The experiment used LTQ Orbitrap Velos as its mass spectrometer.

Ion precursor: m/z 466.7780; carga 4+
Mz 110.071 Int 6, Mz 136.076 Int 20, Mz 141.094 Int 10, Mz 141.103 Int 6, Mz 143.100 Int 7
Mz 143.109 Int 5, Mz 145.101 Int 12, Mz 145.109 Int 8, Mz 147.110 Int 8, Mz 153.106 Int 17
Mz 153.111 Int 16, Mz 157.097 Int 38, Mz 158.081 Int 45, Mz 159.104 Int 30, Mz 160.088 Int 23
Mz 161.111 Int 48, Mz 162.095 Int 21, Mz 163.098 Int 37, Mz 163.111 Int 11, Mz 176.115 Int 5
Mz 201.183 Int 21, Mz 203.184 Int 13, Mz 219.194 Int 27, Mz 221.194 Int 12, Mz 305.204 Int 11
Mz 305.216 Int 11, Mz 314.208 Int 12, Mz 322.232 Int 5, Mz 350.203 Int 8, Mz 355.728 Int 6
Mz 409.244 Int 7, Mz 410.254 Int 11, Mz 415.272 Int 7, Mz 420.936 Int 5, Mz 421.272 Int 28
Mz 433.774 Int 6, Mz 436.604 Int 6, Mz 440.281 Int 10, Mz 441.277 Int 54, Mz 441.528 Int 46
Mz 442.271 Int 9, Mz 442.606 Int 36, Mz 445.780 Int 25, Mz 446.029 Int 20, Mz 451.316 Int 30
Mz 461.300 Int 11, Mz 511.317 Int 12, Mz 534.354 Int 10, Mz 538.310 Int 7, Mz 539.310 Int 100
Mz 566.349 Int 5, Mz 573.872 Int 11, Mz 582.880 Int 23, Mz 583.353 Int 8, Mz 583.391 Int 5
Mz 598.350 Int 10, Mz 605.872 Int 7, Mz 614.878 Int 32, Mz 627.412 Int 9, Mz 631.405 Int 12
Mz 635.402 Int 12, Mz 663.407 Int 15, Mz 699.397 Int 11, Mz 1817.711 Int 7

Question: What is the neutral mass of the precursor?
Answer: From (m/z − 1.00728) × 4 we get 1863.083 Da.

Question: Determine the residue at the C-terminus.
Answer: That is lysine (K).

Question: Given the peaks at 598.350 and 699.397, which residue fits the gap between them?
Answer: The spacing comes out at 101.047. That corresponds to threonine (T), residue mass 101.048.

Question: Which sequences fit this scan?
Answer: [+304.2054]-YAPPK[+304.2054]TM[+15.9949]K[+304.2054]
Match probability: 0.99

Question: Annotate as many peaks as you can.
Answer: immonium Y (136.076), cleaved tag (305.216), y3²⁺ (350.203), y5³⁺ (410.254), a1 (440.281), y6³⁺ (442.606), y1 (451.316), a2 (511.317), y2-CH4SO (534.354), b2 (539.310), y4²⁺ (566.349), y5-CH4SO²⁺ (582.880), y5-CH4SO²⁺ iso1 (583.391), y2 (598.350), y5-H2O²⁺ (605.872), y5²⁺ (614.878), internal-PPK[+304.2054] (627.412), y6-CH4SO²⁺ (631.405), y3-CH4SO (635.402), y6²⁺ (663.407), y3 (699.397)

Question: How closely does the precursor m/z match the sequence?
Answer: Taking 466.7837 as the calculated m/z, the error equals -12.2 ppm.

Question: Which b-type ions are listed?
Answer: b2.